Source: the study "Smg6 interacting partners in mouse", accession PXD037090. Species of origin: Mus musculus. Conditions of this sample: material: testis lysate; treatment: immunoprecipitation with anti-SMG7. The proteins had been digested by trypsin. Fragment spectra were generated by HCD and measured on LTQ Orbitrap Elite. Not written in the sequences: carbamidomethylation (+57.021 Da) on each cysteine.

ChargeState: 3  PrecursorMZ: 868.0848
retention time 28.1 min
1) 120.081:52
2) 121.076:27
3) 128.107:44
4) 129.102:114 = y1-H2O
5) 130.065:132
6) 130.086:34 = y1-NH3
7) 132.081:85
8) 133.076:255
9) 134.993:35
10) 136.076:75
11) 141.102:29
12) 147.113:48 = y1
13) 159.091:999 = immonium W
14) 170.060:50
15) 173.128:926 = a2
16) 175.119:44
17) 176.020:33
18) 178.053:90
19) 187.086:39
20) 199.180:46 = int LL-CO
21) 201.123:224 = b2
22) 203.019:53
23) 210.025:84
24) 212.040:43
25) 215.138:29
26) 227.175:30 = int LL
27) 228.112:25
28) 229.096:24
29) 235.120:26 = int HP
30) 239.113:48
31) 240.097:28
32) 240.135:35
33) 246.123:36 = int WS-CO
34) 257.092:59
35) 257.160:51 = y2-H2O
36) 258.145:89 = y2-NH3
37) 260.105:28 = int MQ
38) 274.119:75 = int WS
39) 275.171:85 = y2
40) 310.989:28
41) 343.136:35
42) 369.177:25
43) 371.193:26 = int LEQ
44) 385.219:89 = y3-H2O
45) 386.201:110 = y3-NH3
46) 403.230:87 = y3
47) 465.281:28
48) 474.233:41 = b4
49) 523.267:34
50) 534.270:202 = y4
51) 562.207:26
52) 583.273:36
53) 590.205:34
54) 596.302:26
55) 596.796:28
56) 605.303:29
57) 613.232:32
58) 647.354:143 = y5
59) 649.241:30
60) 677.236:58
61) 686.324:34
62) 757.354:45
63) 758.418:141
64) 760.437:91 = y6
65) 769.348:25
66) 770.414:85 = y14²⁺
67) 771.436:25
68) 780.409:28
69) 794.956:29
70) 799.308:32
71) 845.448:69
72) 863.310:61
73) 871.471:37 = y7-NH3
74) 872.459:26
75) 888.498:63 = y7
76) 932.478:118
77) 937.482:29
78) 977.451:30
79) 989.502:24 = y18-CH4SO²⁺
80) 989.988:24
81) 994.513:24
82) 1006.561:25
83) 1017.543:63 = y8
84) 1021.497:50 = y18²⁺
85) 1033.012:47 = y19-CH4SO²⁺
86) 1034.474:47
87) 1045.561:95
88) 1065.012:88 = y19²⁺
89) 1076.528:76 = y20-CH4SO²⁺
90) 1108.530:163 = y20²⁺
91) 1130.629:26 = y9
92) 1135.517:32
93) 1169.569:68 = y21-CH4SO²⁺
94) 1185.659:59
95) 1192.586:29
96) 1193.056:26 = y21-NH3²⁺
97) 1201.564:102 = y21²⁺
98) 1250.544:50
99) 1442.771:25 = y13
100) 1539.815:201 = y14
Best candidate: SIWSSSM[+15.9949]MHPGPSALEQLLMQQK [0.55]; else SIWSSSMM[+15.9949]HPGPSALEQLLMQQK [0.45]
These differ only in where the modification sits.
Precursor neutral mass: 2601.233 Da